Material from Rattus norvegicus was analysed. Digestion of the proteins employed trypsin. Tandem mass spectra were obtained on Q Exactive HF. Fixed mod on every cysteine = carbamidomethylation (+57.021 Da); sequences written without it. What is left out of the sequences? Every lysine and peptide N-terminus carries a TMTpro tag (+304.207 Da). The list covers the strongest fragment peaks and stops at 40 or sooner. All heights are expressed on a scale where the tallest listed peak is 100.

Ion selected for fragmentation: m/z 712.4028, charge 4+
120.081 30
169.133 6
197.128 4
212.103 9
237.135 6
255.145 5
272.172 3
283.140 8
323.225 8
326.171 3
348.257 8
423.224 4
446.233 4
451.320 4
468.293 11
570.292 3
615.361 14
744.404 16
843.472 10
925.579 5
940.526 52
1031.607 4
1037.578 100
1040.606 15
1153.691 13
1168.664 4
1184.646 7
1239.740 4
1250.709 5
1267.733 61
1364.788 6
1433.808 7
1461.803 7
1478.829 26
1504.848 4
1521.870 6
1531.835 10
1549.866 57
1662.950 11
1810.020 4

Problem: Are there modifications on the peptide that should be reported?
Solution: None to report.

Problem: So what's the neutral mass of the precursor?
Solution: Applying (m/z − 1.00728) × 4 yields 2845.582 Da.

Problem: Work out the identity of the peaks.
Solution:
120.081 Imm-F
169.133 internal PV-CO
197.128 internal PV
212.103 internal NP
255.145 y2-NH3
272.172 y2
283.140 internal PNA
326.171 internal PVE
423.224 internal PPVE
468.293 y4
570.292 internal PPVEF
615.361 y5
744.404 y6
843.472 y7
925.579 b6
940.526 y8
1037.578 y9
1040.606 b7
1153.691 b8
1184.646 y10
1239.740 a9
1250.709 b9-NH3
1267.733 b9
1364.788 b10
1461.803 b11-NH3
1478.829 b11
1521.870 a12
1549.866 b12
1662.950 b13
1810.020 b14

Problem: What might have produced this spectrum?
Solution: VHLTGIDINPNALFPPVEFPVPR (prob. 99%)

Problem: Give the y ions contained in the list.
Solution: y2, y4, y5, y6, y7, y8, y9 and y10.

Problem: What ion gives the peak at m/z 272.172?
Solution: It is y2 at m/z 272.172: the last 2 residues (PR), charge 1+.

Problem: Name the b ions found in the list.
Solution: b6, b7, b8, b9, b10, b11, b12, b13 and b14.

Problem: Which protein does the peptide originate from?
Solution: Fatty acid synthase (Fasn, P12785), residues 803 to 825.